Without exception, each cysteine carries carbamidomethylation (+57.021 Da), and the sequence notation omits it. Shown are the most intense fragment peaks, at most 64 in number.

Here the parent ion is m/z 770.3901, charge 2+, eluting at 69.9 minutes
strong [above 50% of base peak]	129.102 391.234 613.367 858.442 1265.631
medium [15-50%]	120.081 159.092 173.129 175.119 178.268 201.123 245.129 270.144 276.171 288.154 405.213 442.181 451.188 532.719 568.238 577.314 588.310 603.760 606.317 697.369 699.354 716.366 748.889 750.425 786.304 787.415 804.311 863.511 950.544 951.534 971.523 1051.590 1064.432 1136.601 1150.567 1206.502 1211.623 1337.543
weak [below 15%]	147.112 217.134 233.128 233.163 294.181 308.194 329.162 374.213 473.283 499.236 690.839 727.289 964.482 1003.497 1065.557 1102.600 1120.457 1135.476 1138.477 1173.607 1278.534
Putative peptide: (carb)-VWCTSLHPELVR
Confidence: 85%
Modified residues: carbamylation on the N-terminus | Chemical formula: C68H106N20O19S | Precursor error: -0.5 ppm | Bonds covered: 8 of 11 | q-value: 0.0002 | Protein: Aldo-keto reductase family 1 member C21 (Akr1c21, Q91WR5) | Location: 85-96 | Measured neutral mass: 1538.766 Da | Residues whose order the peaks leave open: P8-V11
Marked peaks:
ion	m/z
immonium W	159.092
y1	175.119
b2	329.162
y10^2	606.317
y5	613.367
y11-NH3^2	690.839
y11^2	699.354
y6	750.425
y7	863.511
y8	950.544
y9	1051.590
y10	1211.623

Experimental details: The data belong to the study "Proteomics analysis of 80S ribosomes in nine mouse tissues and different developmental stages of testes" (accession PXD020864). Organism(s): Mus musculus. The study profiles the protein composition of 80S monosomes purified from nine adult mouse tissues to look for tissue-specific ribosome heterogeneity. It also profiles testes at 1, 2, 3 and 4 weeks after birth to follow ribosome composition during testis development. Sample conditions: material: kidney; time: adult; extract: 80S ribosome (monosome) proteins. Proteins were proteolysed with trypsin. The mass spectrometer used was Orbitrap Fusion Lumos, with HCD as the fragmentation method.